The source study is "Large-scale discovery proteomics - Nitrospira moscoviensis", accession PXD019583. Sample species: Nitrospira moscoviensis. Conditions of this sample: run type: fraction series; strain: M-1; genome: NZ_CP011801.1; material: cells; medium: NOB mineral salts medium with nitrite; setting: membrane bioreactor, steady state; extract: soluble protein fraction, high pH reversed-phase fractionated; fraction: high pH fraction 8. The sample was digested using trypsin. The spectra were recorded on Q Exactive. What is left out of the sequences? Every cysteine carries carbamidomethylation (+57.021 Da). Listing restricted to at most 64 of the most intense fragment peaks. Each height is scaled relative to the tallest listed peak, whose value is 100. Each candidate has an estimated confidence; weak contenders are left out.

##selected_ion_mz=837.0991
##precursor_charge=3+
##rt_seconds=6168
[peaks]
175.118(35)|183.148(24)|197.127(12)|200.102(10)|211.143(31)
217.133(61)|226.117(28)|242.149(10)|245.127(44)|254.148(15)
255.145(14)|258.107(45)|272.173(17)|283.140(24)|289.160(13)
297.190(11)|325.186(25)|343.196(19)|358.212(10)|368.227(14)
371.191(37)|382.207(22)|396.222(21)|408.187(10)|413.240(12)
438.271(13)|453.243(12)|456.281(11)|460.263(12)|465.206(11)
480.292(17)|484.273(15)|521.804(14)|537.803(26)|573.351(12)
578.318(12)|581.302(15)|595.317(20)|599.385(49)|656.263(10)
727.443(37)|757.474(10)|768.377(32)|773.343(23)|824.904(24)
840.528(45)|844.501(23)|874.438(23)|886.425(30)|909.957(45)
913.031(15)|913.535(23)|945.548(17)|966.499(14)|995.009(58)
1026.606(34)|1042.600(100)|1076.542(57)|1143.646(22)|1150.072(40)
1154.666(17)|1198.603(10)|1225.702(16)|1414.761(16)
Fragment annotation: 175.118: y(1), 272.173: y(2), 480.292: y(8)²⁺, 537.803: y(9)²⁺, 595.317: y(10)²⁺, 824.904: y(14)²⁺, 874.438: y(15)²⁺, 909.957: y(16)²⁺, 966.499: y(17)²⁺, 995.009: y(18)²⁺, 1076.542: y(19)²⁺, 1150.072: y(20)²⁺, 1198.603: y(21)²⁺, 211.143: b(2), 358.212: b(3), 255.145: y(2)-NH3, 183.148: a(2), 242.149: internal GLA, 408.187: internal PFY
Possible identities:
  IPFYGLAVLCADDDRLSALFPR (very strong)
Mods: only the fixed ones
Calculated monoisotopic mass: 2508.2835 Da
Explained intensity: 32%
Source protein: UDP-N-acetylmuramate--L-alanine ligase (murC, A0A0K2G878)
Protein positions: 242-263
Precursor neutral mass: 2508.275 Da